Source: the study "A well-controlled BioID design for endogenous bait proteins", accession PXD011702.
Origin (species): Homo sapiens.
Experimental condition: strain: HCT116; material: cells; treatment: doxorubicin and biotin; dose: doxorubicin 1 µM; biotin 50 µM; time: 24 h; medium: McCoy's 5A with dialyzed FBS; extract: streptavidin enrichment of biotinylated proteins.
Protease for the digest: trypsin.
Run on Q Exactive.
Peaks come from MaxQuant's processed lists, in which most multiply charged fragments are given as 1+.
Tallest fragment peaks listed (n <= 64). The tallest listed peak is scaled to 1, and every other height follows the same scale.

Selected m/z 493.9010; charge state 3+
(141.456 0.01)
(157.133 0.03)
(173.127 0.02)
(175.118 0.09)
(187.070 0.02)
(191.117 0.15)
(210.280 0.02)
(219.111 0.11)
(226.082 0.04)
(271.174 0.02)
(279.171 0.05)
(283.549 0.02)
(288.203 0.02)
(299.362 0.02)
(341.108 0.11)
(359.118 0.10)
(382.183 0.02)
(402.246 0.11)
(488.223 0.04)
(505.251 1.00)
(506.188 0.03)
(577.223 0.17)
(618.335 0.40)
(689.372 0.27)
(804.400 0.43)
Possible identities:
1) AFENDVDALCNLR [99%]
Theoretical neutral mass: 1478.6824 Da; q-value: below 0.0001; From protein: Propionyl-CoA carboxylase beta chain, mitochondrial (PCCB, P05166); Residues: 260-272; Organism: Homo sapiens; Residues whose order the peaks leave open: A1-F2, E3-D5
Ions assigned:
505.251 y4
804.400 y7
618.335 y5
689.372 y6
577.223 b5
191.117 a2
341.108 internal-END-H2O
219.111 b2
402.246 y3
359.118 internal-END
175.118 y1
488.223 prec-NH3³⁺
506.188 internal-FEND
187.070 internal-DA
271.174 y2-NH3
288.203 y2